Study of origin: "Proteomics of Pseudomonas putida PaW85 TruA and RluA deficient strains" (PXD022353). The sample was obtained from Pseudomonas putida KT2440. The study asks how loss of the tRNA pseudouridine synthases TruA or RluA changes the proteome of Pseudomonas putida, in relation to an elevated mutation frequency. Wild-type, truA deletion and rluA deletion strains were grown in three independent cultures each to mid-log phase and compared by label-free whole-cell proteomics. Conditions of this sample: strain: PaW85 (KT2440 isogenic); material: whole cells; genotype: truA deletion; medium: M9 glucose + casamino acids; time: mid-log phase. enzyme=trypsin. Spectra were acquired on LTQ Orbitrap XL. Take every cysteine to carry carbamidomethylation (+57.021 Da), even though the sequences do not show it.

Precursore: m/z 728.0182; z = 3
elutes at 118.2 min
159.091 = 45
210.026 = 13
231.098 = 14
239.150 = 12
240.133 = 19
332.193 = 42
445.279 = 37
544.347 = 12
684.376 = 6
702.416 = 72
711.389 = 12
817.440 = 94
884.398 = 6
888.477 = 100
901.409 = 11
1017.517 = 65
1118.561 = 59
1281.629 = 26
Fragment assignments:
| m/z | ion |
|---|---|
| 332.19 | y3 +GQK |
| 445.28 | y4 +L |
| 544.35 | y5 +V |
| 702.42 | y7 +GT |
| 817.44 | y8 +D |
| 888.48 | y9 +A |
| 1017.52 | y10 +E |
| 1118.56 | y11 +T |
| 1281.63 | y12 +Y |
| 901.41 | b7 |
| 239.15 | b2-18 |
| 240.13 | b2-17 |
| 884.40 | b7-17 |
| 231.10 | internal TE |
| 159.09 | imm(W) |
What it could be:
1) QKQDSWQYTEADGTVLGQK	very strong, 99%
Calculated monoisotopic mass: 2181.0338 Da
Bond coverage: 9 of 18
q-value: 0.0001
Source protein: Histidinol dehydrogenase (hisD, P59400)
Position in protein: 108-126
Species: Pseudomonas putida
Neutral mass: 2181.033 Da